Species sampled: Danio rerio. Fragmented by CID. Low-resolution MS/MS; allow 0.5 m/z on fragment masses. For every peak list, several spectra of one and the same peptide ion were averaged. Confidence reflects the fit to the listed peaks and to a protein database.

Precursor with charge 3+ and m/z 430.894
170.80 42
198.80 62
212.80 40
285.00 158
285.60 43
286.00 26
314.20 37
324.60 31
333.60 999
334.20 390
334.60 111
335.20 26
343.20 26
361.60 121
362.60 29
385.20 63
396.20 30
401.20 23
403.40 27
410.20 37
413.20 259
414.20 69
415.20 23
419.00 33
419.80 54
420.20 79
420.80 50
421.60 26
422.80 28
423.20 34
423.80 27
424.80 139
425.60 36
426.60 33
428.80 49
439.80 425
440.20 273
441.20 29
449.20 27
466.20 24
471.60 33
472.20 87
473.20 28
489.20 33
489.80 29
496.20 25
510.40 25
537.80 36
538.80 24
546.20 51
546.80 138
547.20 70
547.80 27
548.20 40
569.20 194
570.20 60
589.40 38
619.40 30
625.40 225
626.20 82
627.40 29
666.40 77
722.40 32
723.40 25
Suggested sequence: VVDVPDPPEAPR (prob. 0.99)
Formula: C57H91N15O19; Intensity explained: 54%
What each peak is:
- y3, 343.20
- y4, 472.20
- y5, 569.20
- y5++, 285.00
- y6, 666.40
- y6++, 333.60
- y8++, 439.80
- y10++, 546.80
- b3, 314.20
- b4, 413.20
- b6, 625.40
- b7, 722.40
- b7++, 361.60
- b4 isotope, 414.20
- y4 isotope, 473.20
- y5 isotope, 570.20